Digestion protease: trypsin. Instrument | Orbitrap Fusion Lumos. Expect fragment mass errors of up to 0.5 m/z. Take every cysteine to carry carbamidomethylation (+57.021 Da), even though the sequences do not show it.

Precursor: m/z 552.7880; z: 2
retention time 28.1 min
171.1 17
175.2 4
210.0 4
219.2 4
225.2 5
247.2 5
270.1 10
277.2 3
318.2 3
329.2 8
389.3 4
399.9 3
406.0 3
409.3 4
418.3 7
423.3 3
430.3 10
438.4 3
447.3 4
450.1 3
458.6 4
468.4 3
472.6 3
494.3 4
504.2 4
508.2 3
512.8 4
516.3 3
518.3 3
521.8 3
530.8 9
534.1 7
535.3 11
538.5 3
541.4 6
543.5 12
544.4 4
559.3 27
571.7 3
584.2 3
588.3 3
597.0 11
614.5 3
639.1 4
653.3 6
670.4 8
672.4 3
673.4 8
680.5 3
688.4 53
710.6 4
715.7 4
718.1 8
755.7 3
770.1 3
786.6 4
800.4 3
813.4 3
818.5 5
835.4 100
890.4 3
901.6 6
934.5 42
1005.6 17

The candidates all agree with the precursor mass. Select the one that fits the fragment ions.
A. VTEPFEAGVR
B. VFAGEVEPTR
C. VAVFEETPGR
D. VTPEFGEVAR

C. For the b and y ions, the match counts are 2 for A, 5 for B, 11 for C and 2 for D.

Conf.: 0.99
Peak assignments: 835.4 y_7, 688.4 y_6, 934.5 y_8, 559.3 y_5, 171.1 b_2, 1005.6 y_9, 543.5 prec-H2O^2, 270.1 b_3, 430.3 y_4, 670.4 y_6-H2O, 329.2 y_3, 541.4 y_5-H2O, 818.5 y_7-NH3, 175.2 y_1, 389.3 a_4, 518.3 a_5